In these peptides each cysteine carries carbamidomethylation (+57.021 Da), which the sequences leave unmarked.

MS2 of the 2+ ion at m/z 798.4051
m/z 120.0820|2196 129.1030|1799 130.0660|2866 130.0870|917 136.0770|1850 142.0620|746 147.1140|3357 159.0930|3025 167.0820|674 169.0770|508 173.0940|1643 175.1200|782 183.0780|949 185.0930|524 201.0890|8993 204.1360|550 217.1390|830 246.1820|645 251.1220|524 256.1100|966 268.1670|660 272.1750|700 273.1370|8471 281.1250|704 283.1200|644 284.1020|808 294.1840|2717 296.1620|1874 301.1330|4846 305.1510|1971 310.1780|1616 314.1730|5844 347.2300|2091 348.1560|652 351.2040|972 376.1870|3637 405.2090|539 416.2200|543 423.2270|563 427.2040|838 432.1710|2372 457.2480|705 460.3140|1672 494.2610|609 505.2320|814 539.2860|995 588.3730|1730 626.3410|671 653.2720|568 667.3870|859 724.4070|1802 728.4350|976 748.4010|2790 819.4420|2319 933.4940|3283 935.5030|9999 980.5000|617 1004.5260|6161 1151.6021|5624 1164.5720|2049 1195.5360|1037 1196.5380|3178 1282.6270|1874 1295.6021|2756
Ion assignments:
147.1140,y(1)
246.1820,y(2)
347.2300,y(3)
460.3140,y(4)
588.3730,y(6)
748.4010,y(7)
819.4420,y(8)
933.4940,y(9)
1004.5260,y(10)
1151.6021,y(11)
1282.6270,y(12)
201.0890,b(2)
314.1730,b(3)
129.1030,y(1)-H2O
130.0870,y(1)-NH3
183.0780,b(2)-H2O
296.1620,b(3)-H2O
427.2040,b(4)-H2O
173.0940,a(2)
120.0820,imm(F)
Sequences that fit: {"EALMFANACGALTVK": 0.99}
Formula: C69H114N18O21S2; Stretches of unproven order: E1-A2, G10-A11

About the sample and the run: Organism of origin: Arabidopsis thaliana. Soluble protein extracts from 6-day-old seedlings grown on plates with or without the plastid translation inhibitor lincomycin were analysed by DDA proteomics to find chloroplast transit peptide fragments. Wild type and gun1 mutants were compared; the runs here are wild type (Col-0) only. The sample: strain: Col-0; genotype: wild type; material: seedlings (cotyledons); treatment: lincomycin; time: 6 days after sowing; extract: soluble protein fraction. Proteins were digested with trypsin. Acquisition was done on Q Exactive.